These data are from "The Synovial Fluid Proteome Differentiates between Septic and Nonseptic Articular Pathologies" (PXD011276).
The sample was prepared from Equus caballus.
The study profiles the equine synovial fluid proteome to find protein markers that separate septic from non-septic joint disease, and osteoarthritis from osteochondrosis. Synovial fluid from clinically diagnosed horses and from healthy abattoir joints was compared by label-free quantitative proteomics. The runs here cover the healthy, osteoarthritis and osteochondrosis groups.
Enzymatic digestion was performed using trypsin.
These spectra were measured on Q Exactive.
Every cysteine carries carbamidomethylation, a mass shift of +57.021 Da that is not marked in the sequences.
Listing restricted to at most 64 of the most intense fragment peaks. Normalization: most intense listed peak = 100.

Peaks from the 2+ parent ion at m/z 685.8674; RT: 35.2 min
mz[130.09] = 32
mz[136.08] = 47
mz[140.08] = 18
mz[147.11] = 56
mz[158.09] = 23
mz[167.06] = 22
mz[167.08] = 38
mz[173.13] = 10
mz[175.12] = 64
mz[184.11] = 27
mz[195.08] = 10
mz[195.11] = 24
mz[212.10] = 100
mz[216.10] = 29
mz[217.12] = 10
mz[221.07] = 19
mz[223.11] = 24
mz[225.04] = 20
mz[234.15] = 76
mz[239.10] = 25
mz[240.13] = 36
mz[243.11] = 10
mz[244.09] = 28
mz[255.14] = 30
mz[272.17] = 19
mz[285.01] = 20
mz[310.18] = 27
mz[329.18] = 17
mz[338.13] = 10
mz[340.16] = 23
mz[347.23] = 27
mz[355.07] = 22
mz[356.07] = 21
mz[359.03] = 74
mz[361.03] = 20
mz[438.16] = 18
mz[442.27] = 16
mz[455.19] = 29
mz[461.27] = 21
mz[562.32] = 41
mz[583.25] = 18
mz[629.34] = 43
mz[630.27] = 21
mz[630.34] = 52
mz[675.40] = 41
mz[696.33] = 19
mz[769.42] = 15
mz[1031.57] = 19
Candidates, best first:
1. PNQDQILTNISK: 99%
Theoretical neutral mass: 1369.7201 Da
Intensity explained: 47%
Bond coverage: 10 of 11
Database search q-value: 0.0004
From protein: Procollagen C-endopeptidase enhancer (PCOLCE, F6WZ69)
Residues: 480-491
Order not fixed by the main ion series: P1-N2
Labelled peaks: b2 212.10, y2 234.15, y1 147.11, y5 562.32, y6 675.40, y1-NH3 130.09, b4 455.19, int(TN) 216.10, int(QD) 244.09, a2 184.11, y3 347.23, b3 340.16, y4 461.27, b6 696.33, y9 1031.57, b5 583.25, b4-NH3 438.16, int(LTN) 329.18, int(ILTN) 442.27, b2-NH3 195.08, y2-NH3 217.12, int(NQ) 243.11